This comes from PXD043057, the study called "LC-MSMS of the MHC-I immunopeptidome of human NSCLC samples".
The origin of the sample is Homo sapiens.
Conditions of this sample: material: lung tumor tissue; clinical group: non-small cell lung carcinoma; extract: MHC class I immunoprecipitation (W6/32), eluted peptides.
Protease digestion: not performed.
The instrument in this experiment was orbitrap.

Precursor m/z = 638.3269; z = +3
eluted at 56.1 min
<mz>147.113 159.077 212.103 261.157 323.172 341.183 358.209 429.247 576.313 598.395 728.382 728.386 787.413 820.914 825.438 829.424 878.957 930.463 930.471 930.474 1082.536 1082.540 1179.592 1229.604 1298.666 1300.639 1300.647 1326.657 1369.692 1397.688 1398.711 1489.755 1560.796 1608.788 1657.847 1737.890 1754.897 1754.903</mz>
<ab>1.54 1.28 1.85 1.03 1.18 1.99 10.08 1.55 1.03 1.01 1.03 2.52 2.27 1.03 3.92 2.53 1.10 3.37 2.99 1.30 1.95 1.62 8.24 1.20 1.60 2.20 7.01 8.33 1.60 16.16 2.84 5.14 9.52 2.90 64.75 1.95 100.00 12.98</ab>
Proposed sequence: GTPPAFNRAAPGAEFAPNK
Reliability: 99%
Could also be: n/a
Formula: C86H129N25O25; Error: -0.1 ppm; Matched intensity: 71%; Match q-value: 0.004; Protein match: Non-POU domain-containing octamer-binding protein (NONO, Q15233); Residues: 449-467; Protein's organism: Homo sapiens; Residues the ladder does not order: G1-T2, F6-A10, P11-E14
Fragment matches: 147.113: y(1)+ +K, 261.157: y(2)+ +N, 358.209: y(3)+ +P, 429.247: y(4)+ +A, 576.313: y(5)+ +F, 930.471: y(9)+, 1489.755: y(14)+, 1560.796: y(15)+ +A, 1657.847: y(16)+ +P, 829.424: y(16)++, 1754.897: y(17)+ +P, 159.077: b(2)+ +GT, 341.183: y(3)-NH3+, 820.914: y(16)-NH3++, 1737.890: y(17)-NH3+, 212.103: int(PN)